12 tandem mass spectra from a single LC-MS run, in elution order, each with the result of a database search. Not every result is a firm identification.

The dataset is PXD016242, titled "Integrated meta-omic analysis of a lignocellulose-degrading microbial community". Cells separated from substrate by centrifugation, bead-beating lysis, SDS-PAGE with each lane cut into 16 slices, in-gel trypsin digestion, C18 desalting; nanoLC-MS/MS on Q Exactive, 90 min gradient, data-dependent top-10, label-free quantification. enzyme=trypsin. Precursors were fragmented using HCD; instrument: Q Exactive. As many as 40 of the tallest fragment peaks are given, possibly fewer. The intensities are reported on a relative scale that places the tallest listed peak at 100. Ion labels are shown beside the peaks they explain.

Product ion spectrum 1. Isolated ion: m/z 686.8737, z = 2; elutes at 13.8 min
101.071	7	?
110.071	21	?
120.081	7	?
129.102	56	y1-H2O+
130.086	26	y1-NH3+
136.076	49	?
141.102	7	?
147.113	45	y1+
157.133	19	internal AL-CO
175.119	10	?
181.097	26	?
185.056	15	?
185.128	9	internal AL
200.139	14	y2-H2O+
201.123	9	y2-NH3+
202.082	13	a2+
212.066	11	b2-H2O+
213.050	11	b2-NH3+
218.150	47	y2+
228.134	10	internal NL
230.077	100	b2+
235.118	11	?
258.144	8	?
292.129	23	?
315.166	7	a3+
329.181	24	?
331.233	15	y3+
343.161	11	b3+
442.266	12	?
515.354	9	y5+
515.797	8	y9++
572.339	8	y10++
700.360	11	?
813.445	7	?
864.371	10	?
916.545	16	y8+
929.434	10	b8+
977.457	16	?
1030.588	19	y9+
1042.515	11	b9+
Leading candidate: DNLNSEK(cam)ALIAK
Estimated confidence: 70%
Also possible: DNLNSE(cam)KALIAK, probability 5%

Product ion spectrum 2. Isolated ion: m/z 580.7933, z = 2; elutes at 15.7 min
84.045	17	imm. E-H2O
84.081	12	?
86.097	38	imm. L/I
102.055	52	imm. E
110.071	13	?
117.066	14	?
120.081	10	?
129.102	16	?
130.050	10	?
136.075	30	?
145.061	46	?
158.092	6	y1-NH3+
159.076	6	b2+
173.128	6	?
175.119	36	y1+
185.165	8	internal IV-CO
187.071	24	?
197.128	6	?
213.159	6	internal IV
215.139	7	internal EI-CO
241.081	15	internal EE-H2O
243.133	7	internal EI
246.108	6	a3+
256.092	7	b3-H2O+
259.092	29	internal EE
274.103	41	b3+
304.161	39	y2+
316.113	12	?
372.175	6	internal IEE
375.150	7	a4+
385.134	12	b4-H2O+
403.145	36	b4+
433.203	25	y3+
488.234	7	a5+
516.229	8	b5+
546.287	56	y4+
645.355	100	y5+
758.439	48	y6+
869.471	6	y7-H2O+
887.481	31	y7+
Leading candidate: TGDEIVIEER
Estimated confidence: 99%
Also possible: none in contention
Precursor error: -0.0 ppm
Backbone bonds with an ion: 8 of 9

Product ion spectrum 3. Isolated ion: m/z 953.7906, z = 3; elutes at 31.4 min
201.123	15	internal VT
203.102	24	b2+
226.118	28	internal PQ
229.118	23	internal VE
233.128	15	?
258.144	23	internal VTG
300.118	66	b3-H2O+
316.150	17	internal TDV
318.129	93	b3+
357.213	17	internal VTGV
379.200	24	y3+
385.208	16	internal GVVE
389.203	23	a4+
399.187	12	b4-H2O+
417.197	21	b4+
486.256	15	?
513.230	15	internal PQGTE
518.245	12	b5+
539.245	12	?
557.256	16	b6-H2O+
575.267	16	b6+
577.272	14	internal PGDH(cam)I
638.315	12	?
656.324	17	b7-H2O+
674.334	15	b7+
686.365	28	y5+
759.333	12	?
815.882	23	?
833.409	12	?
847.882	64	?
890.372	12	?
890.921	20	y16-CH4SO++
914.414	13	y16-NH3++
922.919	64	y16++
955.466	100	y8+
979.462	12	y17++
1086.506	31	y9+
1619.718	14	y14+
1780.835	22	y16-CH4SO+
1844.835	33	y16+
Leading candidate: TTDVTGVVELPQGTEM(ox)VMPGDH(cam)ITMK
Estimated confidence: 70%
Also possible: none in contention

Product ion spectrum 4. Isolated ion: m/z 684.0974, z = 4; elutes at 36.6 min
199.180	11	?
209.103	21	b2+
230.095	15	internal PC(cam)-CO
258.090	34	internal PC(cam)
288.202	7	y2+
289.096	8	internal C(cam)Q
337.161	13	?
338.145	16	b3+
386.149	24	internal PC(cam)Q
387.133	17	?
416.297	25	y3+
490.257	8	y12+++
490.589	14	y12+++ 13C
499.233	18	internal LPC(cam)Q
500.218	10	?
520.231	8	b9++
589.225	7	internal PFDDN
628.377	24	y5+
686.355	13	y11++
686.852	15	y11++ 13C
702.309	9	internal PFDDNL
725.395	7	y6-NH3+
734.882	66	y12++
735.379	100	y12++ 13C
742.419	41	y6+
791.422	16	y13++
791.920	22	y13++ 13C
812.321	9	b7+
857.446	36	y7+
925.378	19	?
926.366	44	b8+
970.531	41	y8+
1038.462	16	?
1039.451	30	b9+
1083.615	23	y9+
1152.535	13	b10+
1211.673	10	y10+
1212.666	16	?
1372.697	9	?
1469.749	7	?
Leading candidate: AHQ(deam)PFDDNLLLPC(cam)QIIDNPDKLR
Estimated confidence: 85%
Also possible: AHQPFDDN(deam)LLLPC(cam)QIIDNPDKLR, probability 5%
Precursor error: +0.5 ppm
Backbone bonds with an ion: 16 of 22
Protein match: Fe-S oxidoreductase (COPRO5265_1239, B5Y9U8)

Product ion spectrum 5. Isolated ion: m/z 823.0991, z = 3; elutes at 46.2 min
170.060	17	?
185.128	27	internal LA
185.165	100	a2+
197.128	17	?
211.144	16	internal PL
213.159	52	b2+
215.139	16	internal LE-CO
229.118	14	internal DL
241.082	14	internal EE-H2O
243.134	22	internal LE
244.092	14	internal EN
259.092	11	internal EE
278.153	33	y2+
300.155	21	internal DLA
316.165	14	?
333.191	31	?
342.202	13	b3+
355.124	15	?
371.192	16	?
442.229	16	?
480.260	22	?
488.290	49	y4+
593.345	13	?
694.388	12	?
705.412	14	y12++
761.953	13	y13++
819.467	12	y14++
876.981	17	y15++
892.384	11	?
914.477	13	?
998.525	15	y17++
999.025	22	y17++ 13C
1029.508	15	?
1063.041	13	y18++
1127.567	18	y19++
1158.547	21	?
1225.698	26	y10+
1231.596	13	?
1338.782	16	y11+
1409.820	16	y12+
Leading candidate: VLEENEDDLAILERPLEPLMK isolated at M+1
Estimated confidence: 99%
Also possible: none in contention
Backbone bonds with an ion: 11 of 20
Protein match: Asparagine--tRNA ligase (asnS, B5Y849)

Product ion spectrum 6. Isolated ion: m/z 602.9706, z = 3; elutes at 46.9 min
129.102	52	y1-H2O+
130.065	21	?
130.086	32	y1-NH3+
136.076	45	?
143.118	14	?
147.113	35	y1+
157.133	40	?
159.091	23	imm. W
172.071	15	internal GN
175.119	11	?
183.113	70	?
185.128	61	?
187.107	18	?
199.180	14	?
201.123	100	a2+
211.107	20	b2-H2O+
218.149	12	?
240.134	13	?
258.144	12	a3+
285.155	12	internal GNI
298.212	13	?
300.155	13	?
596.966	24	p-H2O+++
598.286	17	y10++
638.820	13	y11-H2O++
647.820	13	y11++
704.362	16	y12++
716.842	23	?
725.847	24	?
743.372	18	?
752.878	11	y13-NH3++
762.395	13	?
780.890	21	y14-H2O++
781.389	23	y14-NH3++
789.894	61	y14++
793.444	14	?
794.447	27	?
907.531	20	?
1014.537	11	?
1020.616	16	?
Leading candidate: EVGNIVPVISIEGWEK with a calcium ion in place of two protons (+37.947 Da); the site is not settled
Estimated confidence: 40%
Also possible: none in contention

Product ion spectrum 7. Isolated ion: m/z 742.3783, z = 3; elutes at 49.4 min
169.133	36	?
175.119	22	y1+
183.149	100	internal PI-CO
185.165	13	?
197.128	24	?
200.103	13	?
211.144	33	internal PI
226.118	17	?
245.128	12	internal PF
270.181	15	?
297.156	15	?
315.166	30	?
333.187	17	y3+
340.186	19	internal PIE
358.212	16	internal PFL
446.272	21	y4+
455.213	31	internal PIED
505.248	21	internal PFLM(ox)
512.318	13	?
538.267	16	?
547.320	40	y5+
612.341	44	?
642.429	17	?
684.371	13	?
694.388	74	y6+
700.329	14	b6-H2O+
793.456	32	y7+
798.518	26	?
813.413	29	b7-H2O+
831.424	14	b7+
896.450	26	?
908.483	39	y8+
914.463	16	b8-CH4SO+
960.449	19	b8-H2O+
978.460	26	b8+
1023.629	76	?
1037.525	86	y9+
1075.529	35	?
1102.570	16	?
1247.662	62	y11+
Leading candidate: DTD(me)KPFLM(ox)PIEDVFTITGR
Estimated confidence: 40%
Also possible: D(me)TDKPFLM(ox)PIEDVFTITGR, probability 40%; DTDK(me)PFLM(ox)PIEDVFTITGR, probability 5%
Protein match: Elongation factor Tu (tufA, F4LRF2)

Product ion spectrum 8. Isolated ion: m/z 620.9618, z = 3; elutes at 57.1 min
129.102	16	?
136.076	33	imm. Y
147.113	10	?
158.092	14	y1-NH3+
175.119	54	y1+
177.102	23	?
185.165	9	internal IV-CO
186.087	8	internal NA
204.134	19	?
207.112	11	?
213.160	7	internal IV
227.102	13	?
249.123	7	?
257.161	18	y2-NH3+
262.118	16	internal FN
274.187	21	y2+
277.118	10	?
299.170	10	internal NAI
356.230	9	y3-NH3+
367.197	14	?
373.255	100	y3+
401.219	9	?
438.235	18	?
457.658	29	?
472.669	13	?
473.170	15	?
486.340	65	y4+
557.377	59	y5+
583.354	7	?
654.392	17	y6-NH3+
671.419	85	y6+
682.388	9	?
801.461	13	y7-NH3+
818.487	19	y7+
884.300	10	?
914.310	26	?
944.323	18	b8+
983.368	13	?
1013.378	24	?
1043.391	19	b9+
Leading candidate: SPLYSVEDVFNAIVVR + an iron(III) ion in place of three protons (+52.911 Da) (site open)
Estimated confidence: 90%
Also possible: none in contention
Protein match: Homoserine dehydrogenase (Cthe_1376, A3DF79)

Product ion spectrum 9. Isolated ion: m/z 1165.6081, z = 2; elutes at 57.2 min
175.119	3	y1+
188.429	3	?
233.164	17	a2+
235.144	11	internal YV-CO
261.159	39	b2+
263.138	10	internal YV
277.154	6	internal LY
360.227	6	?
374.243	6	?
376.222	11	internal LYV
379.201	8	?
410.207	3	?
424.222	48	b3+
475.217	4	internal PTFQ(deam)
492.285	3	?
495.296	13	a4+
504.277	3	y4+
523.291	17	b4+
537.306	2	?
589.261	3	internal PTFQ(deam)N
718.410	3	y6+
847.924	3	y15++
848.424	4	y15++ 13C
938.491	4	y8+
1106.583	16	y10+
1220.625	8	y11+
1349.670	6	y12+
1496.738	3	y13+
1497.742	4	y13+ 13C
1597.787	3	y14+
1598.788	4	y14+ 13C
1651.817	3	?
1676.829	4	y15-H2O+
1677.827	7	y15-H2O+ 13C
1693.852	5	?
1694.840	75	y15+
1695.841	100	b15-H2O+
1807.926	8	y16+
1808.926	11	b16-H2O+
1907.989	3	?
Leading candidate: FLYVIPTFQ(deam)NPAGYTLSLER
Estimated confidence: 98%
Also possible: none in contention
Precursor error: +0.9 ppm
Backbone bonds with an ion: 13 of 19
Protein match: Aminotransferase, class I (COPRO5265_0556, B5Y814)

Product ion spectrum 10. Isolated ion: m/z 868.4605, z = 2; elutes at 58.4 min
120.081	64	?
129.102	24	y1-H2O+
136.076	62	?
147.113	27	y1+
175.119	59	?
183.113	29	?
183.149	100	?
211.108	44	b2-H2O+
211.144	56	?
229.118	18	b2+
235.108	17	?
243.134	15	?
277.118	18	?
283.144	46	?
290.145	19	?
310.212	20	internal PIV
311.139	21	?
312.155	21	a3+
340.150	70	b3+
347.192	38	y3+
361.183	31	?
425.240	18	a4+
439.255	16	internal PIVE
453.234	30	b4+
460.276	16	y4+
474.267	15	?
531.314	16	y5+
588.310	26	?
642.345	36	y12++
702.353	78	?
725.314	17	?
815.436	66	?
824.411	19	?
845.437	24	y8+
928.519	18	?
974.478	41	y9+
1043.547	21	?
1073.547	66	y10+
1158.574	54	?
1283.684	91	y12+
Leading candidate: EVE(-h2o)LPIVENAEAIAEK
Estimated confidence: 80%
Also possible: E(-h2o)VELPIVENAEAIAEK, probability 5%
Protein match: Methyl-coenzyme M reductase II subunit beta (mrtB, P21111)

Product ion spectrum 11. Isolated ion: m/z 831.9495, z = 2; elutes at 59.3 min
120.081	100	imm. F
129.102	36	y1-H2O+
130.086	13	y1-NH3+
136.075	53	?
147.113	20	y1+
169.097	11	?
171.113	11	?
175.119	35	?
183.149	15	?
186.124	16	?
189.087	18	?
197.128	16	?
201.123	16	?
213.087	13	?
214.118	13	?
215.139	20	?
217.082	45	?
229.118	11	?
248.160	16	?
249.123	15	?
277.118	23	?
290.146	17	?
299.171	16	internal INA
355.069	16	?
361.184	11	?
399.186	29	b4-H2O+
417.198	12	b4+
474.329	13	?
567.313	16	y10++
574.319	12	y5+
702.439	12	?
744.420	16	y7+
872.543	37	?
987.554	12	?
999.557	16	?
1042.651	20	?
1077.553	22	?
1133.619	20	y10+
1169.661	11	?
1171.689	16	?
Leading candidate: SDLTLFLEGINALQ(deam)K
Estimated confidence: 45%
Also possible: SDLTLFLEGIN(deam)ALQK, probability 20%

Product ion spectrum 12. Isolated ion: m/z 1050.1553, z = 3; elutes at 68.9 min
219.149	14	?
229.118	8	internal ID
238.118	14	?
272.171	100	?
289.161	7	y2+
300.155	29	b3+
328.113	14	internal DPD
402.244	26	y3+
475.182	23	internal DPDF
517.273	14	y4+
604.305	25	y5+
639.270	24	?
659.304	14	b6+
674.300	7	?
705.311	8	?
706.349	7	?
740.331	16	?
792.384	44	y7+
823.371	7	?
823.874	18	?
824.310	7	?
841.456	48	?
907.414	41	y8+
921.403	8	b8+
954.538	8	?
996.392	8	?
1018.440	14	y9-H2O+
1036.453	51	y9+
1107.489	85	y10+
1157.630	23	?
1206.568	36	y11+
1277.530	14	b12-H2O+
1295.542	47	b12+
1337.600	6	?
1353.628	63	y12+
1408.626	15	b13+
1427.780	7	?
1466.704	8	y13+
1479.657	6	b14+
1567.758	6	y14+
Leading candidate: AIDPDFDFSDTAIATTIFVAEDSTSDINR isolated at M+1
Estimated confidence: 99%
Also possible: none in contention
Backbone bonds with an ion: 18 of 28
Protein match: UPF0284 protein MTH_1426 (MTH_1426, O27477)